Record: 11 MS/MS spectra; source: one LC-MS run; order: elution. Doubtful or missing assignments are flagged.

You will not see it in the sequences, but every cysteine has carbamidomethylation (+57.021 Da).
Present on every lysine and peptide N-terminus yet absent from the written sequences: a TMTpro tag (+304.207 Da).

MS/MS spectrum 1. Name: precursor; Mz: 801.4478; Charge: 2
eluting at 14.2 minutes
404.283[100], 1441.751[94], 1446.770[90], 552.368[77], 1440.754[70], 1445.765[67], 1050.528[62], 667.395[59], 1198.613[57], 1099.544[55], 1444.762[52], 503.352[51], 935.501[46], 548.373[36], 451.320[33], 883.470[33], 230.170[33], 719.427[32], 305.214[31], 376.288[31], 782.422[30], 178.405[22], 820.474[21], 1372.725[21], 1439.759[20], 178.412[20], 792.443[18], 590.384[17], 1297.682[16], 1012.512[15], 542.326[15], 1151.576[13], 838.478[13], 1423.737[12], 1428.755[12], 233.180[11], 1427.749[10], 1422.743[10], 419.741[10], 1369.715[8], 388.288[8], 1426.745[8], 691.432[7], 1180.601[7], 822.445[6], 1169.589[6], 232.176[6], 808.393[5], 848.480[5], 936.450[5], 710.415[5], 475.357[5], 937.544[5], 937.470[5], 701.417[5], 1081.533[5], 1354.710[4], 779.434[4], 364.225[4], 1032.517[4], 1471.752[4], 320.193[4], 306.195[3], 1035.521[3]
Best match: not identified

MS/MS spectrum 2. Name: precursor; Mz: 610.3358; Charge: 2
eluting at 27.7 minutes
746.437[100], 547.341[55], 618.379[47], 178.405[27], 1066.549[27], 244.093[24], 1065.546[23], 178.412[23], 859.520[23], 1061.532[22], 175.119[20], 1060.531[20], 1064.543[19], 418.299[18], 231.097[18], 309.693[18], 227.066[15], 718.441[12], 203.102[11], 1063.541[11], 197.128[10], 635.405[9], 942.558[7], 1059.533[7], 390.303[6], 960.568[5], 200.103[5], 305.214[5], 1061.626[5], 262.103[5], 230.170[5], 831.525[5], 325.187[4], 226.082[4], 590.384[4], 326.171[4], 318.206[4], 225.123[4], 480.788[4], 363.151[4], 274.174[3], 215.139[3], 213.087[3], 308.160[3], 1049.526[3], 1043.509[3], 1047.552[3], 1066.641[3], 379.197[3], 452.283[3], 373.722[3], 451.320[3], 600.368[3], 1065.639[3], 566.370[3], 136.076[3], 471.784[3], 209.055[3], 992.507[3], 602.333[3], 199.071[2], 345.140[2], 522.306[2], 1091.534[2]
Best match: no confident match

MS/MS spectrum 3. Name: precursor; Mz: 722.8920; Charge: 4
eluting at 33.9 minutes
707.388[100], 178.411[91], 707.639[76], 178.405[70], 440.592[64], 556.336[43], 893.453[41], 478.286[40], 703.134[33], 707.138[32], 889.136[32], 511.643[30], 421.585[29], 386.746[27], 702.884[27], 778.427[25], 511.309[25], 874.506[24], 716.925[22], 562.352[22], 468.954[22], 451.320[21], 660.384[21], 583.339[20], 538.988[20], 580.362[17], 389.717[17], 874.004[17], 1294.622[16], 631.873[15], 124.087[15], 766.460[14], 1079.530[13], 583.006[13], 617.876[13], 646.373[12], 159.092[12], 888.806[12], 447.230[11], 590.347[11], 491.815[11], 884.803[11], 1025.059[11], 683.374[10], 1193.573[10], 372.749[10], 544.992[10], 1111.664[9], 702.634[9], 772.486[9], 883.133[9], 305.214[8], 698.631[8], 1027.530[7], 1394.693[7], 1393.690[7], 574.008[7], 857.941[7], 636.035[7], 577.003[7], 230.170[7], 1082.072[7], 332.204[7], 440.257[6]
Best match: unidentified

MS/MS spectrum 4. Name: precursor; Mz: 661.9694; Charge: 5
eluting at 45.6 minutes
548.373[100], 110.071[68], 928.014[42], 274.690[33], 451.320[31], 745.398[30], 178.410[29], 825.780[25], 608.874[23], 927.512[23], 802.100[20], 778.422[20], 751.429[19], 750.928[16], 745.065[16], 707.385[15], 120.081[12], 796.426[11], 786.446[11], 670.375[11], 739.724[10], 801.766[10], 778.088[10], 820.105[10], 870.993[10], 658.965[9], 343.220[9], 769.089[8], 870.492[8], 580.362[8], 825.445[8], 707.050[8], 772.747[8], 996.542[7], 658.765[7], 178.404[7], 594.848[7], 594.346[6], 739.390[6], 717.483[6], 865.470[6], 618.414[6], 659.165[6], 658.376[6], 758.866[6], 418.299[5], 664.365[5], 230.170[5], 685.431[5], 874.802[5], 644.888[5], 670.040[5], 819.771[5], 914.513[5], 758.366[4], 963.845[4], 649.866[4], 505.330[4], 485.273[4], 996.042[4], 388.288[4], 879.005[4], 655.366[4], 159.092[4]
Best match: unassigned

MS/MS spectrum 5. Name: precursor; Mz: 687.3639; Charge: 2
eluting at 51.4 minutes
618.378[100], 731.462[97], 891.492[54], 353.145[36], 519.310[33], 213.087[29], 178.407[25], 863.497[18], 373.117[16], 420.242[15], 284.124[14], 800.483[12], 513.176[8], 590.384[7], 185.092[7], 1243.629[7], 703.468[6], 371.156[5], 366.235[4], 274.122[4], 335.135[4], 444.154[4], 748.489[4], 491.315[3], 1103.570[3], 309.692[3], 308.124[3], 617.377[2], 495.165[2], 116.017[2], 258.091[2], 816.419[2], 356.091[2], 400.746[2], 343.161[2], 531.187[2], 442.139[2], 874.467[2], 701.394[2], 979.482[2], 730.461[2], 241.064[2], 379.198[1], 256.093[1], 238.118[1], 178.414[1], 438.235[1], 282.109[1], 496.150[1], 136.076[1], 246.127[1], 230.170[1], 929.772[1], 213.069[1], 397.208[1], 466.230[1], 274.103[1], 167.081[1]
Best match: no reliable match

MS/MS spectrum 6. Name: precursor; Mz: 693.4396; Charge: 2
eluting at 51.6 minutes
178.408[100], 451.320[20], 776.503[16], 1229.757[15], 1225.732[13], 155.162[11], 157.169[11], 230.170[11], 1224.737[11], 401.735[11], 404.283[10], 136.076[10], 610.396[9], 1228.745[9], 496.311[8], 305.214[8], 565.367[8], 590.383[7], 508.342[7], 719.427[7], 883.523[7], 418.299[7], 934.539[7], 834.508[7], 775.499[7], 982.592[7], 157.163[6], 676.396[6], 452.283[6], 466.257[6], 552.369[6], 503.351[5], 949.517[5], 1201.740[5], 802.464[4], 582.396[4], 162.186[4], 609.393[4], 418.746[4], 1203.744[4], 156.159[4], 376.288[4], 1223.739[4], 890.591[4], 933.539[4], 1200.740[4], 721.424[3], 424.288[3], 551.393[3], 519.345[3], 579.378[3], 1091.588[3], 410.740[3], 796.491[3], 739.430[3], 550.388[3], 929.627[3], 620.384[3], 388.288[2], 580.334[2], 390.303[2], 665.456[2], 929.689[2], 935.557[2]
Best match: LTAMTLK [50%] or LTAMLTK [15%]
Identified fragments (top candidate): y1 (451.320), tag ion (305.214), b3 (590.383), b1 (418.299), b4 (721.424), b2 (519.345), y4 (796.491), a1 (390.303), y3 (665.456), b6 (935.557)

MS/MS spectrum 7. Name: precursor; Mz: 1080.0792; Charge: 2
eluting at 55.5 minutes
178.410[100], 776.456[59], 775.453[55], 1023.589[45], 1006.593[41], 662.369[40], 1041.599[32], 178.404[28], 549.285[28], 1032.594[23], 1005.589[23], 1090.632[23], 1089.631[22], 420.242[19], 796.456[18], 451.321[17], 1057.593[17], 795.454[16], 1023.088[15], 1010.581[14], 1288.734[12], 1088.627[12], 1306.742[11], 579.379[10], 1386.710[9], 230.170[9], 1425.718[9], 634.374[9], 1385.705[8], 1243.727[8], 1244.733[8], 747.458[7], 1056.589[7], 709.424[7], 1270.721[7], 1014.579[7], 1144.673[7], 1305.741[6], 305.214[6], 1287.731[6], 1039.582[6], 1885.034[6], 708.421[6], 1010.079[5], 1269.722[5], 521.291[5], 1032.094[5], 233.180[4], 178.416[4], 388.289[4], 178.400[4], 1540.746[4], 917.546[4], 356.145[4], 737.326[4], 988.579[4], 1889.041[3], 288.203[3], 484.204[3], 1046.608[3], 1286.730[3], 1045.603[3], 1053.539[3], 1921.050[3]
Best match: no reliable match

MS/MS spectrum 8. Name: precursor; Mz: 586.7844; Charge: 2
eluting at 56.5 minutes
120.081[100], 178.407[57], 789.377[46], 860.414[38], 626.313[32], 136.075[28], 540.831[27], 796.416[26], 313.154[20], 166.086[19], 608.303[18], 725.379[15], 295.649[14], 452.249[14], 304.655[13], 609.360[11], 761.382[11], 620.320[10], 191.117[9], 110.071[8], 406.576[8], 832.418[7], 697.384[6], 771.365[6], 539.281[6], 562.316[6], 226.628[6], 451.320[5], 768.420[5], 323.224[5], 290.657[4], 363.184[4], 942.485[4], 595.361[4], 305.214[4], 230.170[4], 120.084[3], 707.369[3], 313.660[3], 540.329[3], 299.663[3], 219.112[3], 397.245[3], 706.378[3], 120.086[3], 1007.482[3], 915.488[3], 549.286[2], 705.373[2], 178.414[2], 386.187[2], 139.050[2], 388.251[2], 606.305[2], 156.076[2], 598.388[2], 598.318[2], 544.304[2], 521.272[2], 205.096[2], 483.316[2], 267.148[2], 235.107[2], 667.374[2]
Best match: no confident match

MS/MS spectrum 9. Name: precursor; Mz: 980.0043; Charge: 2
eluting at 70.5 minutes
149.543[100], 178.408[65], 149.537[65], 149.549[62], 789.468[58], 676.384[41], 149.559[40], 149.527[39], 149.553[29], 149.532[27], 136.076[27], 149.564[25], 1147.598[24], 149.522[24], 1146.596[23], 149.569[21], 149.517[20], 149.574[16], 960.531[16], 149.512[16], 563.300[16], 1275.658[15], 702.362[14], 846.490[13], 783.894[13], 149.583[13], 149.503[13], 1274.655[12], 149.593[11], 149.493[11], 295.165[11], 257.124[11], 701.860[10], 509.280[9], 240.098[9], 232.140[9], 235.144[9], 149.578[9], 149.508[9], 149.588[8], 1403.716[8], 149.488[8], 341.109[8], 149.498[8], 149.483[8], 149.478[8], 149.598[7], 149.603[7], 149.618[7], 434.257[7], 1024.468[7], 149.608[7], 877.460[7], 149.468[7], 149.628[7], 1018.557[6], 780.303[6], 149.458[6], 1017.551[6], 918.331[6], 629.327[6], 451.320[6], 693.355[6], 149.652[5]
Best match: no reliable match

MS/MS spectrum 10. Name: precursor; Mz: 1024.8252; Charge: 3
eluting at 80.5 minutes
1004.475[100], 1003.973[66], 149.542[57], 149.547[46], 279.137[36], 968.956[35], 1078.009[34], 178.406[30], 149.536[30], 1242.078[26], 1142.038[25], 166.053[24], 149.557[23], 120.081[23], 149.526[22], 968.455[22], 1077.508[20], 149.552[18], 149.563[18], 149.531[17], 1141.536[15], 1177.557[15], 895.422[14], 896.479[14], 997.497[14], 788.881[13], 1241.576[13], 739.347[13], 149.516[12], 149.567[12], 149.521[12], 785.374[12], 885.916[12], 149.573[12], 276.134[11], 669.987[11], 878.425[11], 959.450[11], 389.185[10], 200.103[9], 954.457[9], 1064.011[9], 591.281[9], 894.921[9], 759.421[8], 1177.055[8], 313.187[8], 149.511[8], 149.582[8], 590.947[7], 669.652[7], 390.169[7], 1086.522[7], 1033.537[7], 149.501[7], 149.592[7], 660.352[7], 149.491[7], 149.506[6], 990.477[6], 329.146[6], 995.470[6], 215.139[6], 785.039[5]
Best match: unassigned

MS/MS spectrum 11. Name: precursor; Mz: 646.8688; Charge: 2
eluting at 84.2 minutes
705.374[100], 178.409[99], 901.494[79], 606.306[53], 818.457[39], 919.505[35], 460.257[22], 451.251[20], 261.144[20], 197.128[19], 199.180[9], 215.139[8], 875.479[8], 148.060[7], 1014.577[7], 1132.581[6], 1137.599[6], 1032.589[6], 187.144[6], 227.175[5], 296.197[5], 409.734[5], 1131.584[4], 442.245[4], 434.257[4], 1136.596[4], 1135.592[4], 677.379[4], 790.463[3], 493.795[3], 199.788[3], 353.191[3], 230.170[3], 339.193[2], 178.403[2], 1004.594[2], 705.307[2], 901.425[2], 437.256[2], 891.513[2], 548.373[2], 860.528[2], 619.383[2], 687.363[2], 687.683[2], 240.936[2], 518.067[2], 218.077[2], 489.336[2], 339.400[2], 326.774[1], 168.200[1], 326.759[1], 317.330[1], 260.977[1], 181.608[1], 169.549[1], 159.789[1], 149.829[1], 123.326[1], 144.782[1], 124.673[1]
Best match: no peptide assigned

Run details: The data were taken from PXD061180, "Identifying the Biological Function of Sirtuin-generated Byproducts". Taxon: Homo sapiens. Enzyme used for proteolysis: trypsin. Run on Orbitrap Fusion Lumos, fragmented with HCD.